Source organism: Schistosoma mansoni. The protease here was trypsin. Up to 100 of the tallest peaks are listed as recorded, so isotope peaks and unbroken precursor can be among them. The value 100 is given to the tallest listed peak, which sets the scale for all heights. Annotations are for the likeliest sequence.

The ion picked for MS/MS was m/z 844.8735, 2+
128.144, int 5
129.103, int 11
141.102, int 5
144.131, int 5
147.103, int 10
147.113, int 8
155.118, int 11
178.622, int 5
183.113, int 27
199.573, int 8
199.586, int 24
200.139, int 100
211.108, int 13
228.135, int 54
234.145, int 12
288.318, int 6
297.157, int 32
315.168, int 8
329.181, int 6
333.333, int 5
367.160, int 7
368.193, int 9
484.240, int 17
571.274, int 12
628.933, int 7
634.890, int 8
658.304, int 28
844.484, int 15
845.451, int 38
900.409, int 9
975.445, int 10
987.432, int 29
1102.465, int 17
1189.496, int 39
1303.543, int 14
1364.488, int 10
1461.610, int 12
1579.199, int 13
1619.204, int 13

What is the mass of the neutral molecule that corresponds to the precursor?
1687.732 Da = 2 × (m/z − 1.00728).

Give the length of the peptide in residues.
It contains 16 residues.

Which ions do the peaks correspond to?
* 129.103 = y(1)-H2O+
* 147.113 = y(1)+
* 200.139 = a(2)+
* 211.108 = b(2)-NH3+
* 228.135 = b(2)+
* 234.145 = y(2)+
* 297.157 = b(3)-H2O+
* 315.168 = b(3)+
* 368.193 = b(4)-H2O+
* 484.240 = y(4)+
* 571.274 = y(5)+
* 658.304 = y(6)+
* 900.409 = y(8)+
* 987.432 = y(9)+
* 1102.465 = y(10)+
* 1189.496 = y(11)+
* 1303.543 = y(12)+
* 1461.610 = y(14)+

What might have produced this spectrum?
NLSANSDSNQSSSYSK
Conf.: 0.99